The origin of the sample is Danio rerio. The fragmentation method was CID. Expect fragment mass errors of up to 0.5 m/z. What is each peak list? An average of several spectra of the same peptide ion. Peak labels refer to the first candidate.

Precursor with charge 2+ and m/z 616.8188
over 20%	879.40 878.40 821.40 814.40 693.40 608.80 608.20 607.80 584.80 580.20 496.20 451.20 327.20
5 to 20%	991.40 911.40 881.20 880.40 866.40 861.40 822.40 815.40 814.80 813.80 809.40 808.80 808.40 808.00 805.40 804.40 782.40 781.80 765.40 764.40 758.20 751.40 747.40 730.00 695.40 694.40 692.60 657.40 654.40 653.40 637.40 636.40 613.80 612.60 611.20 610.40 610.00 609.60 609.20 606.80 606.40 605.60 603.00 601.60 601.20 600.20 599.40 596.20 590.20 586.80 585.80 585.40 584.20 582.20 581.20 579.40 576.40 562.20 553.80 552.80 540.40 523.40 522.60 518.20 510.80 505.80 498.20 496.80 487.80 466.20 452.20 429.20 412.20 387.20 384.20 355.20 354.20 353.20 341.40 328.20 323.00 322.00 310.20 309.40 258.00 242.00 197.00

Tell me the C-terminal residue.
That is arginine (R).

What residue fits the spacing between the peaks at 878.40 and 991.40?
Observed 113.00, residue mass 113.08, matched to leucine or isoleucine (L/I).

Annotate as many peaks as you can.
- a4+, 327.20
- b4+, 355.20
- b5+, 412.20
- y3+, 451.20
- y3+ isotope, 452.20
- y8++, 496.20
- b6+, 540.40
- y9++, 552.80
- y4-H2O+, 562.20
- y4+, 580.20
- y4+ isotope, 581.20
- prec-H2O++, 608.20
- b7-NH3+, 636.40
- b7-NH3+ isotope, 637.40
- b7+, 653.40
- b7+ isotope, 654.40
- y5+, 693.40
- y5+ isotope, 694.40
- b8-H2O+, 764.40
- b8+, 782.40
- y6-NH3+, 804.40
- y6-NH3+ isotope, 805.40
- y6+, 821.40
- y6+ isotope, 822.40
- y7-NH3+, 861.40
- y7+, 878.40
- y7+ isotope, 879.40
- b9+, 911.40
- y8+, 991.40

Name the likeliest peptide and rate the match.
AGLLGQLEEM[Oxidation]R
Estimated probability: 99%

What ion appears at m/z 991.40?
The ion observed at m/z 991.40 is y8+. It represents the last 8 residues (LGQLEEMR), charge 1+.

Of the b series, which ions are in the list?
b4, b5, b6, b7, b8 and b9.

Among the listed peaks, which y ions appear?
y3, y4, y5, y6, y7, y8 and y9.